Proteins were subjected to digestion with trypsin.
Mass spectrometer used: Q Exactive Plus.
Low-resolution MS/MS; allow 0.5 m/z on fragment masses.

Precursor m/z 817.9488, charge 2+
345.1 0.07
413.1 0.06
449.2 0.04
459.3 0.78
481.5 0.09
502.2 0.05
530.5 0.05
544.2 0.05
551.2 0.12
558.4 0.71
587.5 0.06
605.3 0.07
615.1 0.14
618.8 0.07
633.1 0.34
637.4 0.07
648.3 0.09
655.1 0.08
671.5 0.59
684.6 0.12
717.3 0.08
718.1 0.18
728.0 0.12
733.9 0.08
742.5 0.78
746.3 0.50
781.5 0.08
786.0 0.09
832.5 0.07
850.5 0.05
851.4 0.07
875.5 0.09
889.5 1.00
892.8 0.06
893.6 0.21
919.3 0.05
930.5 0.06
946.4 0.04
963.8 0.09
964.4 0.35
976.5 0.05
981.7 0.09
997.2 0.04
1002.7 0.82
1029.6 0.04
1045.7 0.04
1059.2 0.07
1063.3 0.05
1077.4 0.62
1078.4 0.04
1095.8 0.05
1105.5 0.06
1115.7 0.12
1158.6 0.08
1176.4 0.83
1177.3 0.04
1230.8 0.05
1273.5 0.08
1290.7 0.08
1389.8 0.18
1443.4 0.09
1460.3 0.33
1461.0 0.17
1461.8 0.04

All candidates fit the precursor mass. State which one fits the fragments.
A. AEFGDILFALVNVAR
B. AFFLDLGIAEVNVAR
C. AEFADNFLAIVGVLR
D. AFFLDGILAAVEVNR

A, i.e. AEFGDILFALVNVAR.

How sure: very high, 99%
Annotated peaks:
m/z 345.1: y3
m/z 459.3: y4
m/z 558.4: y5
m/z 671.5: y6
m/z 742.5: y7
m/z 889.5: y8
m/z 1002.7: y9
m/z 1115.7: y10
m/z 1230.8: y11
m/z 718.1: y13^2+
m/z 633.1: b6
m/z 746.3: b7
m/z 893.6: b8
m/z 964.4: b9
m/z 1077.4: b10
m/z 1176.4: b11
m/z 1290.7: b12
m/z 1389.8: b13
m/z 1461.0: b14
m/z 502.2: b5-18
m/z 615.1: b6-18
m/z 875.5: b8-18
m/z 946.4: b9-18
m/z 1158.6: b11-18
m/z 605.3: a6
m/z 1078.4: b10 M+1
m/z 1177.3: b11 M+1
m/z 1461.8: b14 M+1